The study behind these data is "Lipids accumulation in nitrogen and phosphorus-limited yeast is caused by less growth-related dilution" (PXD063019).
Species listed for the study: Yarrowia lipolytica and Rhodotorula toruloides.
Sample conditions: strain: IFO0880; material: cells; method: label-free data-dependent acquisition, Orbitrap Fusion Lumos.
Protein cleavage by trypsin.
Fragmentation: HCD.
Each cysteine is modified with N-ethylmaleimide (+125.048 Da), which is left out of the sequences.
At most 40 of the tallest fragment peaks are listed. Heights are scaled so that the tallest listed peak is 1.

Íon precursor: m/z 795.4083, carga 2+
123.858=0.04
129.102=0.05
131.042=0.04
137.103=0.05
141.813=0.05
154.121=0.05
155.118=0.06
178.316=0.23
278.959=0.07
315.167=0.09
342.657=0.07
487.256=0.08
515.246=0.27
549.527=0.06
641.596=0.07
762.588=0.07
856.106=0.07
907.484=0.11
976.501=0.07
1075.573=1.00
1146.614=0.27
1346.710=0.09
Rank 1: KDEAAPAASSSSLLSR
Estimated probability: 90%
Modifications: none
Theoretical neutral mass: 1588.8057 Da
Mass error: -2.3 ppm
Bond coverage: 3 of 15
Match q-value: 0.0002
Measured neutral mass: 1588.802 Da
Residues whose order the peaks leave open: K1-A4, P6-A7, A8-R16
Identified fragments: 515.25 b5 | 907.48 y9 | 1075.57 y11 | 1146.61 y12